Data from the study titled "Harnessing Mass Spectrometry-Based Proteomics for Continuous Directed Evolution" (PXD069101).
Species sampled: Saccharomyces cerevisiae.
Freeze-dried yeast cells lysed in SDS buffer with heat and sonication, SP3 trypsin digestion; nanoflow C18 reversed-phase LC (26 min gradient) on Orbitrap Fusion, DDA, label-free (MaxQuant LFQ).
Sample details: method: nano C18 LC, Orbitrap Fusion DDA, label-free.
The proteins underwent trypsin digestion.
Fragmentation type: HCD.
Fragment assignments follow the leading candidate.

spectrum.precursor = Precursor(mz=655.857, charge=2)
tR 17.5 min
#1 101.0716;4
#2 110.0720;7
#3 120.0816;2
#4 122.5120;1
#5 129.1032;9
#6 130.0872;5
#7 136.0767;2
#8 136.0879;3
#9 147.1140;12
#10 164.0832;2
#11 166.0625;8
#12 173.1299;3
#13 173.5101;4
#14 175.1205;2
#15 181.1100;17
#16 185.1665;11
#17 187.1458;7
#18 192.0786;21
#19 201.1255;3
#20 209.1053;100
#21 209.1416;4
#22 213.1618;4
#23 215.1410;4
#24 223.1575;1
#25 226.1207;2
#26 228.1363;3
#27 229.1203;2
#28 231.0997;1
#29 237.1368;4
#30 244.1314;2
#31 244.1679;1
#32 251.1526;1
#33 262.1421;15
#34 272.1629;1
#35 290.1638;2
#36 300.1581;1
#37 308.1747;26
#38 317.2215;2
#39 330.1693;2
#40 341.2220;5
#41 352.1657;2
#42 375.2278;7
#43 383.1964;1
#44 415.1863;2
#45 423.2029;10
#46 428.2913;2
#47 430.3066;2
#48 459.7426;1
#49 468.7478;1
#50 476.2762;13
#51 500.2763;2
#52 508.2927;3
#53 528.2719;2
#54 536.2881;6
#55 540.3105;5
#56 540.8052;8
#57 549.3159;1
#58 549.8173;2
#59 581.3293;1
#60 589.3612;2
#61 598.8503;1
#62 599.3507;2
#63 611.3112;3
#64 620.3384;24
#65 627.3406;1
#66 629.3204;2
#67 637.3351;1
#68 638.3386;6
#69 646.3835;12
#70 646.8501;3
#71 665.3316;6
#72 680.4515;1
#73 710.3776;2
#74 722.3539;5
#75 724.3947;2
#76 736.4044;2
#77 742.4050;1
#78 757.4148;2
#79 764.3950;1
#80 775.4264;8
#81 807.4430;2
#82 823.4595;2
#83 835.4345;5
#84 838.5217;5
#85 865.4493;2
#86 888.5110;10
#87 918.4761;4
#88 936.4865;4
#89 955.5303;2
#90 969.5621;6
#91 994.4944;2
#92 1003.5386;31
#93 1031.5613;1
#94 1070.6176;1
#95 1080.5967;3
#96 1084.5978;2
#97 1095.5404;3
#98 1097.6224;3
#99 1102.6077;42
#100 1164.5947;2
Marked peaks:
147.11: y1 +K
262.14: y2 +D
375.23: y3 +L
476.28: y4 +T
589.36: y5 +L
646.38: y6 +G
775.43: y7 +E
888.51: y8 +L
1003.54: y9 +D
1102.61: y10 +V
620.34: y11++ +H
209.11: b2 +AH
308.17: b3 +V
423.20: b4 +D
536.29: b5 +L
665.33: b6 +E
722.35: b7 +G
835.43: b8 +L
936.49: b9 +T
468.75: b9++
1164.59: b11 +LD
129.10: y1-H2O
130.09: y1-NH3
244.13: y2-H2O
757.41: y7-H2O
1084.60: y10-H2O
290.16: b3-H2O
918.48: b9-H2O
459.74: b9-H2O++
1031.56: b10-H2O
181.11: a2
508.29: a5
637.34: a6
807.44: a8
646.85: p-H2O++
187.15: int LT-CO
201.13: int DL-CO
209.14: int HV-CO
215.14: int LT
229.12: int DL
237.14: int HV
272.16: int GLT
300.16: int LEG
330.17: int TLD
352.17: int HVD
415.19: int DLEG
110.07: immonium H
ID: AHVDLEGLTLDK, probability 99%
Elemental formula: C57H95N15O20; Theoretical neutral mass: 1309.6878 Da; Share of listed intensity explained: 73%; Cleavages seen: 11 of 11; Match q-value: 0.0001; From protein: Argininosuccinate synthase (ARG1, P22768); Location: 296-307; Protein's organism: Saccharomyces cerevisiae; Measured neutral mass: 1309.699 Da
Likely also present: IVQMGTHILGIK, 2+, precursor 655.39. Ions: b2 213.16, y3 317.22, b3 341.22, y4 430.31, y6 680.45, y8 838.52, y9 969.56, y10 1097.62